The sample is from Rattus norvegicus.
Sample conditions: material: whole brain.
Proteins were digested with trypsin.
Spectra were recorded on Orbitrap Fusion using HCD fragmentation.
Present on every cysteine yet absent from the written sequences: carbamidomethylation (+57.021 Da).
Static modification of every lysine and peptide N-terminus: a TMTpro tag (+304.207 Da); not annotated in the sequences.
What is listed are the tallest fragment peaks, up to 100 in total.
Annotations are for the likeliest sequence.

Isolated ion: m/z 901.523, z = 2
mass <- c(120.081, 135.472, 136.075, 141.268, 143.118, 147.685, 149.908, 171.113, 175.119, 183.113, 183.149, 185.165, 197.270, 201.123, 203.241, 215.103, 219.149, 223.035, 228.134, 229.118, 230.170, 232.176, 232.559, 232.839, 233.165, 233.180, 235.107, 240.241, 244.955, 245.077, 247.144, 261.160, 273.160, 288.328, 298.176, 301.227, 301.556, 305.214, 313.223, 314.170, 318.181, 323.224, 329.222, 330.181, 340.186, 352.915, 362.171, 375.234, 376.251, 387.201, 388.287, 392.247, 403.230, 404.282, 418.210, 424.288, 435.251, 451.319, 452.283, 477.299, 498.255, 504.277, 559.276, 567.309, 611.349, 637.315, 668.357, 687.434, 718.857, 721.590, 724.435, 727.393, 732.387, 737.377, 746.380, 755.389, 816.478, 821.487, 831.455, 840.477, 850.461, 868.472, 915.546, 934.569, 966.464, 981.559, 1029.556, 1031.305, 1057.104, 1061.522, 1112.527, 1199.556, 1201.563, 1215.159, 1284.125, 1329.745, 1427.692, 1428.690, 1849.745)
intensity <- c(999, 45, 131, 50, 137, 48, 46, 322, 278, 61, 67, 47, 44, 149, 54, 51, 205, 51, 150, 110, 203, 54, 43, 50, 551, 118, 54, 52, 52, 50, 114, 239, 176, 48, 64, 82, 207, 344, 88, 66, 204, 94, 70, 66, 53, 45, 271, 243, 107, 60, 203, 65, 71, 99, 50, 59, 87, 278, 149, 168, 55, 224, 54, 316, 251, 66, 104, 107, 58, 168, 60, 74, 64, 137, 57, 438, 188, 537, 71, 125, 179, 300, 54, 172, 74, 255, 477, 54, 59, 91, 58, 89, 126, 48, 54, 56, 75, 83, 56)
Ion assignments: immonium F 120.08; y4 821.49; b4 755.39; intact tag 305.21; b2 567.31; b5 868.47; y1 451.32; b6 981.56; y2 611.35; b5-H2O 850.46; y5 934.57; b1 452.28; b4-H2O 737.38; a5 840.48; b3 668.36; a4 727.39; y3 724.44; a1 424.29
Potential peptides:
1. FDTSILPICK (secure, 99%)
Calculated mass: 1801.0305 Da
Backbone bonds with an ion: 9 of 9
Order not shown by the fragments: none